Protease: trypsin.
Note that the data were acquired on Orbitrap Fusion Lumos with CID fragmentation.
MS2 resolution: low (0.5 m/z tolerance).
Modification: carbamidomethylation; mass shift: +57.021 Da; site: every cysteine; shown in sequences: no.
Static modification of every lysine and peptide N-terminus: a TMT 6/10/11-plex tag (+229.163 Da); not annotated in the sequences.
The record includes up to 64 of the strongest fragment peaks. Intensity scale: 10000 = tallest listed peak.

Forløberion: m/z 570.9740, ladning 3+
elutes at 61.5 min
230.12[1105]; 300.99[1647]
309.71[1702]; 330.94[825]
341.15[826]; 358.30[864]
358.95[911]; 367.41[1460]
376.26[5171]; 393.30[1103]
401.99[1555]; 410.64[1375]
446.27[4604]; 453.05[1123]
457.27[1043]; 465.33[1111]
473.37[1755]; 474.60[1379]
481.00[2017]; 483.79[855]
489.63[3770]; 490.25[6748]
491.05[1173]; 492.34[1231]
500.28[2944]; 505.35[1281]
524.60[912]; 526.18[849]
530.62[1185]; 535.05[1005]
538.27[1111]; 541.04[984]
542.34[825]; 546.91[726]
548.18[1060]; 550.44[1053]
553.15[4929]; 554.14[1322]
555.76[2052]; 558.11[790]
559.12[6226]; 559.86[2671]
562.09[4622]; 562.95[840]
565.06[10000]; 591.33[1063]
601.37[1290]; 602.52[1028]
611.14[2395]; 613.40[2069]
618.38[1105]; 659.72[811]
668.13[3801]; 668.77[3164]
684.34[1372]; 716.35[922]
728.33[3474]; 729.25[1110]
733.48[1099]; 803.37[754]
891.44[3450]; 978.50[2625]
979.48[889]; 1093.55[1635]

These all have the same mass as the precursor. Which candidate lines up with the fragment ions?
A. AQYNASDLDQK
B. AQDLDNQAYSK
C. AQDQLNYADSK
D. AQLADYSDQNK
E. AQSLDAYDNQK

Chosen: D (AQLADYSDQNK).

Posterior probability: 0.99
Matched peaks: {"y3++": 309.71, "y4++": 367.41, "y1": 376.26, "y5++": 410.64, "b6++": 446.27, "b7++": 489.63, "y2": 490.25, "y2 M+1": 491.05, "y6++": 492.34, "b8-H2O++": 538.27, "b3": 542.34, "precursor-H2O+++": 565.06, "y3-NH3": 601.37, "b4": 613.40, "y3": 618.38, "b10++": 668.13, "y4-NH3": 716.35, "b5": 728.33, "b5 M+1": 729.25, "y4": 733.48, "y5-NH3": 803.37, "b6": 891.44, "b7": 978.50, "b7 M+1": 979.48, "b8": 1093.55}